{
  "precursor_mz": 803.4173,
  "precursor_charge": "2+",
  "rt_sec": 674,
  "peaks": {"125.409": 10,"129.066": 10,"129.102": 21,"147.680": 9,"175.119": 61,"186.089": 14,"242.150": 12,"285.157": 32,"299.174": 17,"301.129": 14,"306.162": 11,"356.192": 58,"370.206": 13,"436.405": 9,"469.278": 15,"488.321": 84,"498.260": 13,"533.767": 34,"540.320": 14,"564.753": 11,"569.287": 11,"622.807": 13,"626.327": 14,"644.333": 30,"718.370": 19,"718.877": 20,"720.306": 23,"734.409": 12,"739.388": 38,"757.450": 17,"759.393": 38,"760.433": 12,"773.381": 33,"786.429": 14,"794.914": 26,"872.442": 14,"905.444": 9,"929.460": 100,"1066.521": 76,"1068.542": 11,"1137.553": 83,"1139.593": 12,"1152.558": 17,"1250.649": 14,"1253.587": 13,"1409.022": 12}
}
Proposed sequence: AVNALAHGVEGQFHR
Confidence in the match: high
Formula: C70H108N24O20 | Explained intensity: 63% | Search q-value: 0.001 | Measured neutral mass: 1604.820 Da | Residues the ladder does not order: A1-V2, G11-H14
Annotation: y8 = 929.460, y10 = 1137.553, y9 = 1066.521, y1 = 175.119, b4 = 356.192, y14-NH3(2+) = 759.393, y9(2+) = 533.767, y6 = 773.381, b3 = 285.157, y5 = 644.333, p-NH3(2+) = 794.914, y13(2+) isotope = 718.877, y13(2+) = 718.370, int. NAL = 299.174, b5 = 469.278, b6 = 540.320, y11 = 1250.649, int. NA = 186.089, y7 = 872.442, b8 = 734.409, y10(2+) = 569.287

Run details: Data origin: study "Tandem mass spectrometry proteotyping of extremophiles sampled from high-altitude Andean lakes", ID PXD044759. Environmental isolates cultivated from high-altitude Andean lakes were identified by tandem mass spectrometry proteotyping and compared with 16S rRNA gene sequencing. This dataset holds the shotgun proteome of isolate SS13, a potential new genus related to Chromatiaceae/Alteromonadaceae, searched against a Rheinheimera pan-proteome and its own genome-derived database. Experimental condition: organism: unclassified Chromatiaceae bacterium; strain: isolate SS13; material: cells. The proteins were cleaved with trypsin. Source instrument: Q Exactive HF.